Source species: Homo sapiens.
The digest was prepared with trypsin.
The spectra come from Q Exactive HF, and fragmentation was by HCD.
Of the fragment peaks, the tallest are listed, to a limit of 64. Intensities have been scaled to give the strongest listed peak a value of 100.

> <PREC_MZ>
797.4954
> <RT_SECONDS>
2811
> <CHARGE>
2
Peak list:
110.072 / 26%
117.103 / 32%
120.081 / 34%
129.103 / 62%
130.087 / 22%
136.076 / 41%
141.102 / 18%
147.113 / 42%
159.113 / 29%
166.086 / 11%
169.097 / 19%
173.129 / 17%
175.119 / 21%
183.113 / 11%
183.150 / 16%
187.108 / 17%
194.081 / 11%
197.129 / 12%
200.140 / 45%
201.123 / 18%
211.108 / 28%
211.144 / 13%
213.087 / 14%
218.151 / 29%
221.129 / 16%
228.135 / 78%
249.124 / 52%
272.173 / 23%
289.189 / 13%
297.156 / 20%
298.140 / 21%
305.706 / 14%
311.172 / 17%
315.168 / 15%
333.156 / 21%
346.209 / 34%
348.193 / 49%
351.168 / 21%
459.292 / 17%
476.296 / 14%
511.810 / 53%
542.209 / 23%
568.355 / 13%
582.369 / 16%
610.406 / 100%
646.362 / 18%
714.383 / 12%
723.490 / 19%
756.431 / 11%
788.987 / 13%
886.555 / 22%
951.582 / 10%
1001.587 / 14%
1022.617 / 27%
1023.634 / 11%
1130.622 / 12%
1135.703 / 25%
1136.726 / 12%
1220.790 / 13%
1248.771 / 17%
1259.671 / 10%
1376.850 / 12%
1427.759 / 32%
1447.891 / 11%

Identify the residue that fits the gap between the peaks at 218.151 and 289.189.
The peaks are 71.038 apart, matching alanine (A) with residue mass 71.037.

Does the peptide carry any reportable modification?
No, nothing to report.

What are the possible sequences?
RLAIQLGAQALLGAAK
Chance of being right: 99%

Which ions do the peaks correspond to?
147.113 = y1 +K; 218.151 = y2 +A; 289.189 = y3 +A; 346.209 = y4 +G; 459.292 = y5 +L; 582.369 = b5; 951.582 = b9; 476.296 = b9^2; 1022.617 = b10 +A; 511.810 = b10^2; 1135.703 = b11 +L; 568.355 = b11^2; 1248.771 = b12 +L; 1376.850 = b14 +GA; 1447.891 = b15 +A; 129.103 = y1-H2O; 130.087 = y1-NH3; 200.140 = y2-H2O; 201.123 = y2-NH3; 1220.790 = a12; 788.987 = precursor-NH3^2

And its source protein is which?
Pyrroline-5-carboxylate reductase 2 (PYCR2, Q96C36), residues 200 to 215.

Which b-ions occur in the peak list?
b5, b9, b10, b11, b12, b14 and b15.

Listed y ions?
y1, y2, y3, y4 and y5.